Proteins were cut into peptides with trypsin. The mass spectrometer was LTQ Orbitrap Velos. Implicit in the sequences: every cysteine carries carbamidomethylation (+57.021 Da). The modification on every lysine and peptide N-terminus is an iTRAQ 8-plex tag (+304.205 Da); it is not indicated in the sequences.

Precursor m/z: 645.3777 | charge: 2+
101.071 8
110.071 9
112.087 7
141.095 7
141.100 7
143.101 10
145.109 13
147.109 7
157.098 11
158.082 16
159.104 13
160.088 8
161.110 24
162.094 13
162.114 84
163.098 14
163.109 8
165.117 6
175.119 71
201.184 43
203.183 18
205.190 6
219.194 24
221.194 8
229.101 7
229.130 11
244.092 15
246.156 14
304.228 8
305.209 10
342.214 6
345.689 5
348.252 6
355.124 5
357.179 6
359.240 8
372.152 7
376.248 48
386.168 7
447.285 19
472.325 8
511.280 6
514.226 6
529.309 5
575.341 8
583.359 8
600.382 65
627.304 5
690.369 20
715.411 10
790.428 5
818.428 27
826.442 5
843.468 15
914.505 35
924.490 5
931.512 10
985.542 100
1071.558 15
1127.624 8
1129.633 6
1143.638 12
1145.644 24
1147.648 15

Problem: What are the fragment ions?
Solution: y1 (175.12); y5 (600.38); b1 (376.25); y8 (914.51); b5 (818.43); b4 (690.37); b2 (447.29); y7 (843.47); y2 (246.16); y2-17 (229.13); b6 (931.51); y6 (715.41); y4 (472.33); b3 (575.34); y5-17 (583.36); y3 (359.24); Imm-Q (101.07); Imm-R-17 (112.09); int QDQ (372.15); y3-17 (342.21); a1 (348.25); int DQL (357.18); y7-17 (826.44)

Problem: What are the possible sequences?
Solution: AAQDQLLAR (confidence 99%)

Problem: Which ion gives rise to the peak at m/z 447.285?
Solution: The ion observed at m/z 447.285 is b2. It represents the first 2 residues (AA), charge 1+.

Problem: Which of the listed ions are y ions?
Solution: y1, y2, y3, y4, y5, y6, y7 and y8.

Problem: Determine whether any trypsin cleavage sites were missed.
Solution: No site was missed.